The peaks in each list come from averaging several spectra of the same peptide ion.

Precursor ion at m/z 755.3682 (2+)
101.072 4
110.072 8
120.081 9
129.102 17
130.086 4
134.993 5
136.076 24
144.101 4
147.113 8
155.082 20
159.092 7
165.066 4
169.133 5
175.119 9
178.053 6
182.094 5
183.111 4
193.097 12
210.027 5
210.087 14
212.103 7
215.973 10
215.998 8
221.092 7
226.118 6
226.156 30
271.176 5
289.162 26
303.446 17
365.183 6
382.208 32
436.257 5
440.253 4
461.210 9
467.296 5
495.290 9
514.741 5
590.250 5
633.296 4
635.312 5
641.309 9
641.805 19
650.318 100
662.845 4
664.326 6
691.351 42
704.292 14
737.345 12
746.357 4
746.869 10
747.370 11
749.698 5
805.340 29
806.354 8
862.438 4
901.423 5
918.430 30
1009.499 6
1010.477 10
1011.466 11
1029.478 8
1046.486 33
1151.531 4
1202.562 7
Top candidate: E(pyro)VPGVQLTNEGDNR - confident, 99%
Modifications: cyclisation to pyroglutamate on E1 | Elemental formula: C62H100N20O24 | Monoisotopic mass: 1508.7219 Da | Matched intensity: 60% | Organism: Escherichia coli | Residues whose order the peaks leave open: E1-V2, G11-D12
Peak labels: {"y1": 175.119, "y2": 289.162, "y4": 461.210, "y5": 590.250, "y6": 704.292, "y7": 805.340, "y8": 918.430, "y9": 1046.486, "y11": 1202.562, "y12^2": 650.318, "b4": 365.183, "y9-17": 1029.478, "y9-18^2": 514.741, "y12-18^2": 641.309, "y12-17^2": 641.805, "y13-17^2": 691.351, "b2-18": 193.097, "a2": 183.111, "precursor-18^2": 746.357, "precursor-17^2": 746.869, "PG internal": 155.082, "PGVQ internal": 382.208, "PGVQL internal": 495.290, "Imm-Q": 101.072, "precursor-17^2+i": 747.370, "y7+i": 806.354}

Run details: The sample was obtained from Escherichia coli. The spectra were recorded with HCD fragmentation.